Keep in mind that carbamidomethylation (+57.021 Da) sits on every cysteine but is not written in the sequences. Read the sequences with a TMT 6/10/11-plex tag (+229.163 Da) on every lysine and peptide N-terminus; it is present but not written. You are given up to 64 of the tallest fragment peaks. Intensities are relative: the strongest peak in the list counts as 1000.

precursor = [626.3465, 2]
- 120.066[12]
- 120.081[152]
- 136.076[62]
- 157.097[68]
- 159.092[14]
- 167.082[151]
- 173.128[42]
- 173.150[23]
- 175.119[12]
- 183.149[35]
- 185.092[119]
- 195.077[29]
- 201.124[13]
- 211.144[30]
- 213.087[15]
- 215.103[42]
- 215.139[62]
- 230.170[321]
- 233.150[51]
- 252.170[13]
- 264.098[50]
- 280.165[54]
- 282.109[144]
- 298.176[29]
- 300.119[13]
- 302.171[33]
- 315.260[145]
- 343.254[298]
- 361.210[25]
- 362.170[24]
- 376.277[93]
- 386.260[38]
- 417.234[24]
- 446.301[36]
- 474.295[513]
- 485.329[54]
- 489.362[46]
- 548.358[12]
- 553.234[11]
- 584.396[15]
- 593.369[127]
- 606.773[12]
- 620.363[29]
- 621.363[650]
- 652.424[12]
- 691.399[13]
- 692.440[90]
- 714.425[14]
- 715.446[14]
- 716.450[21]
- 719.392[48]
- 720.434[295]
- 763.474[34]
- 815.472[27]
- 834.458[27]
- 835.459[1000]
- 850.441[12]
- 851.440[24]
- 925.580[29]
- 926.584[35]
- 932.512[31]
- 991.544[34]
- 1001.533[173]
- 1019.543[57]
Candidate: IMFVDPSLT
Probability: 99%
Modified residues: only the fixed ones | Calculated mass: 1250.6784 Da | Error: +0.1 ppm | Bonds covered: 8 of 8 | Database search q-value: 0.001 | Precursor neutral mass: 1250.678 Da | Termini: one end was not made by the enzyme
Ion assignments:
- 120.066[12] = y1+
- 120.081[152] = imm(F)
- 136.076[62] = ?
- 157.097[68] = int(PS-CO)
- 159.092[14] = ?
- 167.082[151] = int(PS-H2O)
- 173.128[42] = int(SL-CO)
- 173.150[23] = ?
- 175.119[12] = ?
- 183.149[35] = ?
- 185.092[119] = int(PS)
- 195.077[29] = ?
- 201.124[13] = int(SL)
- 211.144[30] = ?
- 213.087[15] = int(DP)
- 215.103[42] = int(VD)
- 215.139[62] = y2-H2O+
- 230.170[321] = whole tag
- 233.150[51] = y2+
- 252.170[13] = ?
- 264.098[50] = ?
- 280.165[54] = int(PSL-H2O)
- 282.109[144] = int(DPS-H2O)
- 298.176[29] = int(PSL)
- 300.119[13] = int(DPS)
- 302.171[33] = y3-H2O+
- 315.260[145] = a1+
- 343.254[298] = b1+
- 361.210[25] = ?
- 362.170[24] = int(FVD)
- 376.277[93] = ?
- 386.260[38] = ?
- 417.234[24] = y4+
- 446.301[36] = a2+
- 474.295[513] = b2+
- 485.329[54] = ?
- 489.362[46] = ?
- 548.358[12] = ?
- 553.234[11] = ?
- 584.396[15] = ?
- 593.369[127] = a3+
- 606.773[12] = ?
- 620.363[29] = ?
- 621.363[650] = b3+
- 652.424[12] = ?
- 691.399[13] = ?
- 692.440[90] = a4+
- 714.425[14] = ?
- 715.446[14] = ?
- 716.450[21] = ?
- 719.392[48] = ?
- 720.434[295] = b4+
- 763.474[34] = ?
- 815.472[27] = ?
- 834.458[27] = ?
- 835.459[1000] = b5+
- 850.441[12] = ?
- 851.440[24] = ?
- 925.580[29] = ?
- 926.584[35] = ?
- 932.512[31] = b6+
- 991.544[34] = a7+
- 1001.533[173] = b7-H2O+
- 1019.543[57] = b7+

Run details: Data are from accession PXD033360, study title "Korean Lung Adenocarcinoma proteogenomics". Biological source: Homo sapiens. Sample conditions: material: lung tissue; clinical group: never-smoker lung adenocarcinoma without EGFR or ALK alteration; extract: tryptic peptides, high-pH reversed-phase fraction, global proteome; fraction: 10. Protease used: trypsin. Instrument and fragmentation method: Q Exactive, HCD.